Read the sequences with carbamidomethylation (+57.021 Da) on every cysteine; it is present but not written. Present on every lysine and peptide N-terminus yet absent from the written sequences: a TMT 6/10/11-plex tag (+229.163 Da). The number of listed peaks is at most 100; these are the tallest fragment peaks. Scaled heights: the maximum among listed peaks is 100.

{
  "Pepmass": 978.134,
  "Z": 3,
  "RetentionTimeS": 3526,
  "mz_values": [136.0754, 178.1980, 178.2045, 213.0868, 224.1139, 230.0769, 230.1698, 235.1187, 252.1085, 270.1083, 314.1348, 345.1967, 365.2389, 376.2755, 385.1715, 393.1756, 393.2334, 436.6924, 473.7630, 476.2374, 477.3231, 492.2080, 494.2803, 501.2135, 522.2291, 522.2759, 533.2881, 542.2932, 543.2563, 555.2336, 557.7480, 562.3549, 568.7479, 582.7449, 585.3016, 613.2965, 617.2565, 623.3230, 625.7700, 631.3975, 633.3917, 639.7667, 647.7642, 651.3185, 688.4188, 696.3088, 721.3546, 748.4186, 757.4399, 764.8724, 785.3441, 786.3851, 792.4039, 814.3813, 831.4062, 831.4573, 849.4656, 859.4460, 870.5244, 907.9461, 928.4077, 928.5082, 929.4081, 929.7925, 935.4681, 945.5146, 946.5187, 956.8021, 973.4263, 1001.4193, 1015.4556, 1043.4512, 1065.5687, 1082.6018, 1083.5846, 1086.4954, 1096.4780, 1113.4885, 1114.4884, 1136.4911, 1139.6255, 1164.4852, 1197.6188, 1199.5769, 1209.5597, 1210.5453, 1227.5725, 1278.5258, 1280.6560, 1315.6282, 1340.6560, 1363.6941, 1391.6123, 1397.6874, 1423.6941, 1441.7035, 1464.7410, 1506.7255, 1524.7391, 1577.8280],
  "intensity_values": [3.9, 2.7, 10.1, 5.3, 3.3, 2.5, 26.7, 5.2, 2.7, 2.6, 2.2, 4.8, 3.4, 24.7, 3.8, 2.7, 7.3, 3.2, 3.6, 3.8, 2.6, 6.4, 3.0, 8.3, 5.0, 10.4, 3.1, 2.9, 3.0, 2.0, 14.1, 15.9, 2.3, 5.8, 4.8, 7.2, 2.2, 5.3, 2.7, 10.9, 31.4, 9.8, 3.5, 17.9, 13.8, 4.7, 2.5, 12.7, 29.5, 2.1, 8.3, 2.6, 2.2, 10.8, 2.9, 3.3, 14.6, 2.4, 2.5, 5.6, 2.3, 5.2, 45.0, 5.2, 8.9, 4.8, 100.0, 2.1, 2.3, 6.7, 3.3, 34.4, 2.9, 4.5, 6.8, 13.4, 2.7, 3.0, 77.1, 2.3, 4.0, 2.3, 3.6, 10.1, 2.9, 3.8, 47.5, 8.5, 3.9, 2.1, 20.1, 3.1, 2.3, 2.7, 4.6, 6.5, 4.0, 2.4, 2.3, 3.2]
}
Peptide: YEEYDNAIITM(ox)M(ox)NHPTDAWK [99%]
Theoretical neutral mass: 2931.3825 Da
Explained intensity: 69%
Backbone bonds with an ion: 18 of 19
Assigned peaks: immonium Y = 136.0754, internal-NH-CO = 224.1139, internal-DN = 230.0769, cleaved tag = 230.1698, internal-HP = 235.1187, internal-NH = 252.1085, internal-PTD = 314.1348, a1+ = 365.2389, y1+ = 376.2755, internal-PTDA = 385.1715, b1+ = 393.2334, y6++ = 473.7630, a2+ = 494.2803, b2+ = 522.2759, y7-H2O++ = 533.2881, y7++ = 542.2932, y2+ = 562.3549, a3+ = 623.3230, y3+ = 633.3917, b3+ = 651.3185, y4+ = 748.4186, a4+ = 786.3851, b4+ = 814.3813, y5-H2O+ = 831.4573, y5+ = 849.4656, y6-H2O+ = 928.5082, b5+ = 929.4081, y6+ = 946.5187, prec-CH4SO+++ = 956.8021, a6+ = 1015.4556, b6+ = 1043.4512, y7-H2O+ = 1065.5687, y7+ = 1083.5846, a7+ = 1086.4954, b7-H2O+ = 1096.4780, b7+ = 1114.4884, y8+ = 1197.6188, a8+ = 1199.5769, b8-H2O+ = 1209.5597, b8-NH3+ = 1210.5453, b8+ = 1227.5725, y9-CH4SO+ = 1280.6560, b9+ = 1340.6560, b10-H2O+ = 1423.6941, b10+ = 1441.7035, b11-CH4SO+ = 1524.7391

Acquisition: Origin (species): Mus musculus. The protease used was trypsin. Spectra from Orbitrap Fusion Lumos, fragmentation method HCD.